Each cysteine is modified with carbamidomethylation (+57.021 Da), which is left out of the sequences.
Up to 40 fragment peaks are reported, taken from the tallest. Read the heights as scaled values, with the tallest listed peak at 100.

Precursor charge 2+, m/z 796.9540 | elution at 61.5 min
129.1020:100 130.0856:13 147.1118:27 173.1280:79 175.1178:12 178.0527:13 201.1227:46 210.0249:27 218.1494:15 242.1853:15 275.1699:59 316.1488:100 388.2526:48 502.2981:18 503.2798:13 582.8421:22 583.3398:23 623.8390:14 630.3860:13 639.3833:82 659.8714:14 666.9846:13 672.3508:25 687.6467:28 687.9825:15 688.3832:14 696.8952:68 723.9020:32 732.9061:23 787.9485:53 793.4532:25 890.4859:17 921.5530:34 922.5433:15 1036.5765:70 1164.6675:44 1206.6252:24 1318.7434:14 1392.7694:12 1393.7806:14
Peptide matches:
1. SIDLKDKYKNIGAK, probability 0.99
Calculated mass: 1591.8934 Da
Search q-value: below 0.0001
Precursor neutral mass: 1591.893 Da
Ion assignments: y_1-H2O at 129.1020; b_3 at 316.1488; y_11^2+ at 639.3833; a_2 at 173.1280; y_9 at 1036.5765; y_12^2+ at 696.8952; y_3 at 275.1699; precursor-H2O^2+ at 787.9485; y_4 at 388.2526; b_2 at 201.1227; y_10 at 1164.6675; y_8 at 921.5530; b_13^2+ at 723.9020; y_1 at 147.1118; y_7 at 793.4532; b_6 at 672.3508; y_10^2+ isotope at 583.3398; y_10^2+ at 582.8421; y_5 at 502.2981; y_2 at 218.1494; internal LK at 242.1853; b_12^2+ at 688.3832; b_11^2+ at 659.8714; b_11 at 1318.7434; y_12 isotope at 1393.7806; y_1-NH3 at 130.0856; y_6 at 630.3860; y_12 at 1392.7694

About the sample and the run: Species listed for the study: Homo sapiens and Mus musculus. enzyme=trypsin. Spectra were acquired on Q Exactive.